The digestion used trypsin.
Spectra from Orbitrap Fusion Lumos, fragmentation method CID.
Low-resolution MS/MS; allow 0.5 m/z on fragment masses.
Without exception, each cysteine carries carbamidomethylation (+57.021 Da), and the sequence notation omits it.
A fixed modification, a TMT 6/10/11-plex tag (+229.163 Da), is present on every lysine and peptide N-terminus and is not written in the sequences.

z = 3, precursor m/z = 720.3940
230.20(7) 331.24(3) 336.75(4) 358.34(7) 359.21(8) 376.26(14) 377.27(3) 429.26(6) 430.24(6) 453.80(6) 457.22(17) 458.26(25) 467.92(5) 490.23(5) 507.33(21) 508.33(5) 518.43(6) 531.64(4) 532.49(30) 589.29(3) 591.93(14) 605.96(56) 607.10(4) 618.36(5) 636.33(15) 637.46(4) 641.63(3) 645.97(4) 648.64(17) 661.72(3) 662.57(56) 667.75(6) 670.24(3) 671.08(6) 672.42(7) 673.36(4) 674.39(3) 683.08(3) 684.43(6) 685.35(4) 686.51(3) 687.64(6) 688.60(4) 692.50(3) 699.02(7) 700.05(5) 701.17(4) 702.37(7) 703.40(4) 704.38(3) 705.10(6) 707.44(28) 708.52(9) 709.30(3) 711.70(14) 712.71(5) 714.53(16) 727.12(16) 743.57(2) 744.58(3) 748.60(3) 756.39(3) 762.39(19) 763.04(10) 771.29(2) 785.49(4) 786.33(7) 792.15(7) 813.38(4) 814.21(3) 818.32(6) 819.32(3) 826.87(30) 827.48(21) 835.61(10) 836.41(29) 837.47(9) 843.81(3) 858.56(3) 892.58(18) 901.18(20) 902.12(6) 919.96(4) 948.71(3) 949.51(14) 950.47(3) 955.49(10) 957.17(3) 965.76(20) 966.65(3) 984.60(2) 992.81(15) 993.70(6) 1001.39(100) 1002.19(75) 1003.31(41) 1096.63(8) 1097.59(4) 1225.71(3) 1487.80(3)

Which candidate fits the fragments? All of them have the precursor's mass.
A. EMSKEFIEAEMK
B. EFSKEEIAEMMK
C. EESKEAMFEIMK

Answer: A (EMSKEFIEAEMK).

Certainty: confident
Peak annotations:
ion	m/z
a1	331.24
y1	376.26
y1+i	377.27
y2	507.33
y2+i	508.33
b5^2	532.49
b6^2	605.96
y3-H2O	618.36
y3	636.33
y3+i	637.46
b7^2	662.57
y4	707.44
y4+i	708.52
precursor-H2O^3	714.53
b8^2	727.12
b9^2	762.39
b10^2	826.87
y10^2	835.61
y5	836.41
y5+i	837.47
b11^2	892.58
y11^2	901.18
y6	949.51
y6+i	950.47
y7	1096.63
y7+i	1097.59
y8	1225.71